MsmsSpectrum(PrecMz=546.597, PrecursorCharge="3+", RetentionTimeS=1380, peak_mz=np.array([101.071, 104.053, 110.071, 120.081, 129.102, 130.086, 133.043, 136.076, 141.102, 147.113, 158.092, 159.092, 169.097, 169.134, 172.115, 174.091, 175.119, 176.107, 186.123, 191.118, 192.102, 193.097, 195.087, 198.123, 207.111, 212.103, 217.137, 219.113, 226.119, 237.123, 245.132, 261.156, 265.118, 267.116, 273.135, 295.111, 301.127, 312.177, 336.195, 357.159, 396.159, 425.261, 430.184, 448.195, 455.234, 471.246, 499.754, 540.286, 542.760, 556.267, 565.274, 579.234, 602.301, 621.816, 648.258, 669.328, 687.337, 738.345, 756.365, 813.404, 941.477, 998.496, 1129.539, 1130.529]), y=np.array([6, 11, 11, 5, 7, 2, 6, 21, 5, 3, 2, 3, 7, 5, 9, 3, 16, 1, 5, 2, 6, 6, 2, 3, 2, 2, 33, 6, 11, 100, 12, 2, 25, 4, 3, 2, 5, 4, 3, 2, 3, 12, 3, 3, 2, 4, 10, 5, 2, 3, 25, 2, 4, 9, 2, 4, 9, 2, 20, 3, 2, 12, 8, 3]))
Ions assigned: 175.12 y1+; 312.18 y2+; 425.26 y3+; 540.29 y4+; 669.33 y5+; 756.37 y6+; 941.48 y7+; 471.25 y7++; 998.50 y8+; 499.75 y8++; 1129.54 y9+; 565.27 y9++; 621.82 y10++; 687.34 y11++; 265.12 b2+; 396.16 b3+; 158.09 y1-NH3+; 738.35 y6-H2O+; 556.27 y9-H2O++; 237.12 a2+; 217.14 int(MI-CO); 245.13 int(MI); 267.12 int(YM-CO); 295.11 int(YM); 104.05 imm. M; 110.07 imm. H; 136.08 imm. Y
Peptide call: TYMIMGK[Carbamidomethyl]SEDLHR
P(correct): 90%
Modifications: carbamidomethylation on K7; Chemical formula: C69H112N20O22S2; Share of listed intensity explained: 72%; Bonds covered: 11 of 12; Precursor neutral mass: 1636.769 Da; Residues whose order the peaks leave open: T1-Y2

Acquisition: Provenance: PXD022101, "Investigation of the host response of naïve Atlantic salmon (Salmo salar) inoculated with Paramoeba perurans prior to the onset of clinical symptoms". Species of origin: Salmo salar. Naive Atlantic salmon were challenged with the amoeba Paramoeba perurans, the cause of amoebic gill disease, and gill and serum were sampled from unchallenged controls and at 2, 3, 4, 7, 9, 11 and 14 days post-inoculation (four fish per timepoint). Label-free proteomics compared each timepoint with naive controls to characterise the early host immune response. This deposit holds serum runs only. The sample: material: blood serum. Cleavage enzyme: trypsin. Spectra were acquired by HCD fragmentation; the instrument was Q Exactive.